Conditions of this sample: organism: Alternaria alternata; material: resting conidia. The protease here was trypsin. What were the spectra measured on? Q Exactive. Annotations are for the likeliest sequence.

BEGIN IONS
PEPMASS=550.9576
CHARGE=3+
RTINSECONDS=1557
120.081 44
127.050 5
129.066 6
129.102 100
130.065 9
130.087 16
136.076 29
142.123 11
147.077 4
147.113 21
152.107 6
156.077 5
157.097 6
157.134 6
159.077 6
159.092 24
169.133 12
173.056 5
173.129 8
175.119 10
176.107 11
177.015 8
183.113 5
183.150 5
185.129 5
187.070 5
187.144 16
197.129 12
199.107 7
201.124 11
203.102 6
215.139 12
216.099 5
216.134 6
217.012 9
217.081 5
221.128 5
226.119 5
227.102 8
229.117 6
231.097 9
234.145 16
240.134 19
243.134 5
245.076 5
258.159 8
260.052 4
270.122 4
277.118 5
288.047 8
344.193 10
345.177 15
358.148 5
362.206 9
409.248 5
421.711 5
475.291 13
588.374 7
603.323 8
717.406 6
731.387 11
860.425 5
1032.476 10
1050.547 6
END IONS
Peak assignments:
120.081  imm(F)
129.102  y1-H2O
130.087  y1-NH3
147.113  y1
187.144  a2
197.129  b2-H2O
215.139  b2
216.134  y2-H2O
234.145  y2
344.193  y3-H2O
345.177  y3-NH3
362.206  y3
475.291  y4
588.374  y5
717.406  y6
1050.547  y9
Putative peptide: LTEEKGEFEIIQSK
Probability correct: 99%
Mods: none
Formula: C73H119N17O26
Theoretical neutral mass: 1649.8512 Da
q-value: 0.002
Observed mass: 1649.851 Da
Peptide ends: one end was not made by the enzyme